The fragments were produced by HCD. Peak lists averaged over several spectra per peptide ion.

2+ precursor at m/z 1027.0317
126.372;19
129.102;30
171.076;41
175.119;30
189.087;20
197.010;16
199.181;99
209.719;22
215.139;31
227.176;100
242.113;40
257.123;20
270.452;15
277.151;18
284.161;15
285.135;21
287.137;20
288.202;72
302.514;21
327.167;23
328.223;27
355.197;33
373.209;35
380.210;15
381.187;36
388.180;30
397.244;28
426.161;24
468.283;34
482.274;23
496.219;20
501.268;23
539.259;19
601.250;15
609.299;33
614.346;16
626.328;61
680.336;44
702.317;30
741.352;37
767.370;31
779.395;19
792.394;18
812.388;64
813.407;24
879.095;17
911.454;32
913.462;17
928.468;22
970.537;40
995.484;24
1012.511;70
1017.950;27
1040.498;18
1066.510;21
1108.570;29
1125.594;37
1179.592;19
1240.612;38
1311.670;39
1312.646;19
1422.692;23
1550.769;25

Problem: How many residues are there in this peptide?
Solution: Its length is 20 residues.

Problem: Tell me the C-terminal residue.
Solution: It is asparagine (N).

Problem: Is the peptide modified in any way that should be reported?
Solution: No, nothing to report.

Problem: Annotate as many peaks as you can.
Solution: 482.274: y4, 626.328: y6, 741.352: y7, 812.388: y8, 911.454: y9, 1012.511: y10, 1125.594: y11, 1240.612: y12, 1311.670: y13, 227.176: b2, 328.223: b3, 614.346: b6, 928.468: b9, 609.299: y6-17, 995.484: y10-17, 1108.570: y11-17, 1422.692: y14-17, 1550.769: y15-17, 397.244: b4-18, 468.283: b5-18, 199.181: a2, 171.076: internal TS-18, 189.087: internal TS, 215.139: internal IT, 257.123: internal QQ, 287.137: internal SAQ, 373.209: internal ITSA, 381.187: internal GSHV, 388.180: internal TSAQ

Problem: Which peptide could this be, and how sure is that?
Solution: IITSAQQADITVADGSHVIN
Match probability: 0.99

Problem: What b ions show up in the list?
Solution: b2, b3, b6 and b9.